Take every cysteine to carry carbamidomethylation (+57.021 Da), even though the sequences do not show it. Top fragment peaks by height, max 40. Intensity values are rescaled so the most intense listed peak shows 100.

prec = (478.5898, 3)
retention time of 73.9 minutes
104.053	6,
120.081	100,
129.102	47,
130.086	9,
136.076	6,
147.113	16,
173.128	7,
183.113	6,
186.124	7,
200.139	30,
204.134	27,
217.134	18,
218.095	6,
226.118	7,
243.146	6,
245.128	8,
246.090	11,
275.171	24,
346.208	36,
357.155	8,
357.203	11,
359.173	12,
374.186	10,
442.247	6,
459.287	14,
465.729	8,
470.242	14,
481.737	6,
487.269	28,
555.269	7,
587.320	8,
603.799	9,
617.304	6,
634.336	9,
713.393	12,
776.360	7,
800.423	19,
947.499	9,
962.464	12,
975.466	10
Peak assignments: 147.113 is y1 +K, 204.134 is y2 +G, 275.171 is y3 +A, 346.208 is y4 +A, 459.287 is y5 +I, 713.393 is y8 +GT[Dehydrated]N, 357.203 is y8^2, 800.423 is y9 +S, 947.499 is y10 +F, 243.146 is b2 +KN, 374.186 is b3 +M, 487.269 is b4 +L, 634.336 is b5 +F, 975.466 is b9, 129.102 is y1-H2O, 130.086 is y1-NH3, 186.124 is y2-H2O, 226.118 is b2-NH3, 357.155 is b3-NH3, 470.242 is b4-NH3, 617.304 is b5-NH3, 218.095 is int. NM-CO, 246.090 is int. NM, 359.173 is int. NML, 104.053 is immonium M, 120.081 is immonium F
Top hit: KNMLFSGT[Dehydrated]NIAAGK
Est. probability: 80%
Other candidates: KNMLFS[Dehydrated]GTNIAAGK, 5%; other, 15%
These differ only in where the modification sits.
Neutral mass: 1432.748 Da

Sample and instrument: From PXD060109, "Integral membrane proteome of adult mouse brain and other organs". The origin of the sample is Mus musculus. The sample: genotype: wild type; material: skeletal muscle; extract: integral membrane fraction (carbonate-extracted); time: adult. Proteolytic enzyme: trypsin.